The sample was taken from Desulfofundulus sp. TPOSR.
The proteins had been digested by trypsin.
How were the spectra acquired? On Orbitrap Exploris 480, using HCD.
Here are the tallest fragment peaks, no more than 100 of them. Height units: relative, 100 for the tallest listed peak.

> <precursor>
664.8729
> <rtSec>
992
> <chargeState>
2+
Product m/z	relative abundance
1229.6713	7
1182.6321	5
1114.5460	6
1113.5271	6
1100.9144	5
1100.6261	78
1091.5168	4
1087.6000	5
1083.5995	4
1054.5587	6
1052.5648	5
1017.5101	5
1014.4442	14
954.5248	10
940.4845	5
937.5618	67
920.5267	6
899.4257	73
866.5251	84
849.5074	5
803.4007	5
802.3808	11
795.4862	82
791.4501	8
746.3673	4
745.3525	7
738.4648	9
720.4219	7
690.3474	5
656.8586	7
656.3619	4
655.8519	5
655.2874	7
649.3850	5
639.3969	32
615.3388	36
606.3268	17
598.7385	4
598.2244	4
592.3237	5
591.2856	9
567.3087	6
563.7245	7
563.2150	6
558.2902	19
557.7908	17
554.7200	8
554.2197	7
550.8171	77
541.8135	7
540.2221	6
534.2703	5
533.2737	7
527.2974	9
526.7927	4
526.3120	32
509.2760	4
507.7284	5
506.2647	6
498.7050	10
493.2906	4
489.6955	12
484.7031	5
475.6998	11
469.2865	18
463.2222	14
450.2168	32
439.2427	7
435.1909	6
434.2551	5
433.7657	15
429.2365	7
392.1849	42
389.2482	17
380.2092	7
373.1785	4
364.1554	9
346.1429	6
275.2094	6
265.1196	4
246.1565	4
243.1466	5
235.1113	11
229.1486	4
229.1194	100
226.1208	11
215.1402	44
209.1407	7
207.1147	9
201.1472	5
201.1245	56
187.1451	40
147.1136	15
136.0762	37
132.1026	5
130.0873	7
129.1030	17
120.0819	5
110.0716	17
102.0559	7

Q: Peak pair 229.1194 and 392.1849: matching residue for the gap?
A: Gap: 163.0655 | Match: tyrosine (Y) | Residue mass: 163.0633

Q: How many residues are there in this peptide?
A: The peptide is 12 residues long.

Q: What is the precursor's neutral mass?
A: (m/z − 1.00728) × 2 = 1327.731 Da.

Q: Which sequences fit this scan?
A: VEYAAGVLHNKK 0.99

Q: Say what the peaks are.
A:
- imm E, 102.06
- imm H, 110.07
- y1-H2O, 129.10
- y1-NH3, 130.09
- imm Y, 136.08
- y1, 147.11
- a2, 201.12
- b2, 229.12
- internal NK, 243.15
- y2, 275.21
- internal HNK, 380.21
- y3, 389.25
- b3, 392.18
- y8^2, 433.77
- internal EYAA, 435.19
- b4, 463.22
- y9^2, 469.29
- internal LHNK, 493.29
- y4, 526.31
- y10^2, 550.82
- b6, 591.29
- y11^2, 615.34
- y5, 639.40
- parent-NH3^2, 656.36
- parent-NH3^2 13C, 656.86
- b7, 690.35
- y6, 738.46
- y7, 795.49
- y8, 866.53
- y9, 937.56
- b9, 940.48
- y10-NH3, 1083.60
- y10, 1100.63
- b11, 1182.63
- y11, 1229.67